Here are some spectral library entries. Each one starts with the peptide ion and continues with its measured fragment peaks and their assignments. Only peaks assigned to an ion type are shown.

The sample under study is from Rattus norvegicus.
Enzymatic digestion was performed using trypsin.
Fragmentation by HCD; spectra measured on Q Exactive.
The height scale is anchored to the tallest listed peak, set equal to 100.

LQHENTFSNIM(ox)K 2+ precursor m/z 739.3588
147.11	66	y1
230.15	61	y2-CH4SO
242.15	47	b2
294.15	100	y2
379.21	58	b3
707.36	25	precursor-CH4SO++
755.38	24	y6
970.47	36	y8
1071.49	23	b9
1099.51	31	y9
1172.56	56	y10-CH4SO
1236.55	33	y10
Posterior probability: 99%

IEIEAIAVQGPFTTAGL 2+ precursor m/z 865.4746
189.12	25	y2
215.14	31	a2
225.12	8	b2-H2O
243.13	100	b2
260.16	14	y3
296.16	8	internal IEA-H2O
302.15	10	internal GPF
314.17	56	internal IEA
328.17	24	internal PFT-H2O
346.18	20	internal PFT
354.17	13	internal EIE-H2O
356.22	27	b3
361.21	9	y4
372.18	16	internal EIE
403.20	15	internal GPFT
427.26	29	internal IEAI
443.21	69	internal EIEA
447.22	8	internal PFTT
462.26	11	y5
485.26	21	b4
528.30	21	a5
538.29	11	b5-H2O
556.30	95	b5
575.28	14	internal PFTTAG
669.39	32	b6
706.38	20	y7
740.42	30	b7
745.39	7	y8-H2O
763.40	35	y8
839.49	14	b8
873.44	22	y9-H2O
891.46	19	y9
990.53	8	y10
1024.57	9	b10
1061.56	7	y11
Posterior probability: 99%

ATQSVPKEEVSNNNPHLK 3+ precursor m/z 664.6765
145.10	73	a2
147.11	63	y1
155.08	62	b2-H2O
173.09	58	b2
226.16	84	internal PK
230.11	38	internal TQ
235.12	71	internal PH
260.20	40	y2
283.14	27	b3-H2O
494.31	84	y4
583.31	70	internal PKEEV
753.38	64	y13++
836.44	54	y7
923.47	100	y8
970.49	31	b9
1022.52	32	y9
1280.62	41	y11
Posterior probability: 99%

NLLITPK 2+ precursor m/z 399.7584
147.11	54	y1
187.14	8	internal IT-CO
197.13	13	internal IT-H2O
200.14	100	a2
215.14	8	internal IT
226.16	16	y2-H2O
228.13	22	b2
244.17	91	y2
341.22	8	b3
345.21	25	y3
440.29	10	y4-H2O
458.30	19	y4
537.33	6	b5-H2O
571.38	35	y5
Posterior probability: 95%